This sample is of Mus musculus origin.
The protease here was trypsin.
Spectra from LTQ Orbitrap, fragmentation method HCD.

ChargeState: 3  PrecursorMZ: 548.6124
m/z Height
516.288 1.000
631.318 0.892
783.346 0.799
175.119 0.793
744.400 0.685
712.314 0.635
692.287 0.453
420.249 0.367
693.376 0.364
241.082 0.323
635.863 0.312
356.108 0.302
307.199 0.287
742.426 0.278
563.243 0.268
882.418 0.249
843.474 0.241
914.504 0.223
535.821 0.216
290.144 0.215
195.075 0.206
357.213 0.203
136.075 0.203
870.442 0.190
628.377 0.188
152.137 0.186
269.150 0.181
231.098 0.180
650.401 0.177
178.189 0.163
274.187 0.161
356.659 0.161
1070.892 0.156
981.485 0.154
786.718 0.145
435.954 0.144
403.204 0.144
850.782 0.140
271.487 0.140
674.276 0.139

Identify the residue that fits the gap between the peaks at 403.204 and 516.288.
The observed gap, 113.084, agrees with the residue mass of leucine or isoleucine (L/I), 113.084.

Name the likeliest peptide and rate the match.
EEDAEK[Dimethyl]AVIDLNNR
Confidence: 90%

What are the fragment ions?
[(175.119, "y1"), (231.098, "a2"), (241.082, "b2-18"), (356.108, "b3-18"), (356.659, "b6-18^2"), (357.213, "int AEK[Dimethyl]"), (403.204, "y3"), (516.288, "y4"), (535.821, "y9^2"), (631.318, "y5"), (635.863, "y11^2"), (693.376, "y12^2"), (712.314, "b6-18"), (744.400, "y6"), (783.346, "b7-18"), (843.474, "y7"), (882.418, "b8-18"), (914.504, "y8")]

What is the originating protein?
Splicing factor U2AF 35 kDa subunit (U2af1, Q9D883), residues 120 to 133.

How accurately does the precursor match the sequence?
Compared with the calculated m/z (548.6127), the error amounts to -0.5 ppm.